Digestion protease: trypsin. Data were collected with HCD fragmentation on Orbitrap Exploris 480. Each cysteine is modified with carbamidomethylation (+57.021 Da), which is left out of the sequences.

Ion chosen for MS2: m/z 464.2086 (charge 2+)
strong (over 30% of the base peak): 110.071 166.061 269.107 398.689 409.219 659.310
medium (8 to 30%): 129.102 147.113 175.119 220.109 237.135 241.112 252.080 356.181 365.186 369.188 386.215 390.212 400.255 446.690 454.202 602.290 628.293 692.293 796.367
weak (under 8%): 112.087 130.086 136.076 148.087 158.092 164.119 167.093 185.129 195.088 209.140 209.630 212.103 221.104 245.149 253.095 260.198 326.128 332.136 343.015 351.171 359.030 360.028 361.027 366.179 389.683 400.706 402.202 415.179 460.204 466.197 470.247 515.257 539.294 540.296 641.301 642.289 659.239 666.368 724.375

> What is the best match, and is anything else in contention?
MHGSEPNR
Probability: 99%

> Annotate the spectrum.
imm H 110.071; imm R-NH3 112.087; y1-NH3 158.092; int(HG-CO) 167.093; y1 175.119; int(HG) 195.088; int(PN) 212.103; a2 241.112; b2 269.107; b3 326.128; y3-NH3 369.188; y3 386.215; y7-H2O^2 389.683; y7^2 398.689; y4 515.257; y5 602.290; y6-H2O 641.301; y6-NH3 642.289; y6 659.310; y7 796.367

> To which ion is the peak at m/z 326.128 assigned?
m/z 326.128: b3, the first 3 residues (MHG), charge 1+.

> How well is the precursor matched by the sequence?
Computed m/z 464.2087, giving -0.2 ppm error.